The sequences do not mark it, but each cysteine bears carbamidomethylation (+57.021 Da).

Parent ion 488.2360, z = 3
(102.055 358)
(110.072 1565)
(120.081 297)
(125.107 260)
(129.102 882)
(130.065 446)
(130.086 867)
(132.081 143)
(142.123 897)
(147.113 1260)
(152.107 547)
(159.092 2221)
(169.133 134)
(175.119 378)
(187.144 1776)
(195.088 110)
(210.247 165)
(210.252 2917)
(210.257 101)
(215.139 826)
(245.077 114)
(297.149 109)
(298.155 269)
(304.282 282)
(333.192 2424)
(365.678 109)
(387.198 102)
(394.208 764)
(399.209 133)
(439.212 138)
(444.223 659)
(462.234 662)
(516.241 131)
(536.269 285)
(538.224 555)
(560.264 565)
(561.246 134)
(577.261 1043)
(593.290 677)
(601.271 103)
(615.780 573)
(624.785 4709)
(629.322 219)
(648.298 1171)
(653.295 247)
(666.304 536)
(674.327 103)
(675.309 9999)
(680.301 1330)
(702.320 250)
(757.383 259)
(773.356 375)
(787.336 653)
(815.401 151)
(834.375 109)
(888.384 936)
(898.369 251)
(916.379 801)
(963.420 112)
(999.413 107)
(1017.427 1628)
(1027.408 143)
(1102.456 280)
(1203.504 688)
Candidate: LTEREWADEWK, near certain, 99%
Calculated mass: 1461.6888 Da | Backbone bonds with an ion: 10 of 10 | Source protein: Protein CBFA2T2 (CBFA2T2, O43439) | Position in protein: 339-349 | Organism: Homo sapiens | Measured neutral mass: 1461.686 Da
Peak assignments: immonium E 102.055; y1-H2O 129.102; y1-NH3 130.086; y1 147.113; immonium W 159.092; a2 187.144; b2 215.139; int. DE 245.077; y2 333.192; int. TER 387.198; y3-H2O 444.223; y3 462.234; int. TERE 516.241; y8^2 560.264; y4 577.261; int. EREW 601.271; y9-H2O^2 615.780; y9^2 624.785; b5 629.322; y5 648.298; y10-H2O^2 666.304; y10^2 675.309; b6 815.401; y6 834.375; y7 963.420

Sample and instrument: This sample is of Homo sapiens origin. Recorded for this sample: strain: U2OS; material: cells; extract: SUMO-modified peptides enriched; method: Q Exactive HF, fractionated; fraction: fraction 1. The enzyme used for digestion was trypsin. Fragmentation used: HCD.